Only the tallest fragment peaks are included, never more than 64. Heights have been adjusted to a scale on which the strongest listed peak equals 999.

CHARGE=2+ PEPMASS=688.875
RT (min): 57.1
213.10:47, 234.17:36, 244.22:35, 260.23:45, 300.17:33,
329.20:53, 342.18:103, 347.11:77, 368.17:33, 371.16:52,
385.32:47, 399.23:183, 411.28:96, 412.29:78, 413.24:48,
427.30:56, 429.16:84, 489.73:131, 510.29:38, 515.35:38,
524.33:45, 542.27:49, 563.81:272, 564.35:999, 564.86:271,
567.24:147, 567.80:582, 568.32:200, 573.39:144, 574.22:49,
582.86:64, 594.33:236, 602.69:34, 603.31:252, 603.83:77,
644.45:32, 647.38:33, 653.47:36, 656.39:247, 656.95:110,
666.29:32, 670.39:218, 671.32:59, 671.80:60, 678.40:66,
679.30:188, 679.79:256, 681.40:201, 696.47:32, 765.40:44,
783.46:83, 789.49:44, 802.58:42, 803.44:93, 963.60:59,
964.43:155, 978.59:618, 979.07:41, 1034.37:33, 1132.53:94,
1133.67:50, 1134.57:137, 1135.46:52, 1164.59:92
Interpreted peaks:
- b2+, 213.10
- a4+, 371.16
- b4+, 399.23
- y10++, 489.73
- y12++, 582.86
- y6+, 594.33
- b7-H2O+, 678.40
- prec-H2O++, 679.79
- y7+, 681.40
- b7+, 696.47
- b8-H2O+, 765.40
- b8+, 783.46
- y10+, 978.59
- y12+, 1164.59
ID: LVGEPTVSPPGPAR
Est. probability: 0.90
Other candidates: none
Mods: none; Elemental formula: C61H101N17O19; Theoretical neutral mass: 1375.7460 Da; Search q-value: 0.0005; Taxon: Prymnesium parvum; Observed mass: 1375.735 Da; Order not fixed by the main ion series: L1-V2, G3-E4, P5-V7, P9-R14

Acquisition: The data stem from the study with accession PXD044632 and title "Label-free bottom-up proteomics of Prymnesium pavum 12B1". The biological source of the sample is Prymnesium parvum. Sample conditions: strain: 12B1; material: lyophilized cell pellet; extract: tryptic peptides (urea/SDS lysate). Digestion was done with trypsin. Instrument: Orbitrap Fusion, CID. Fragments were measured at unit resolution, so match them within 0.5 m/z.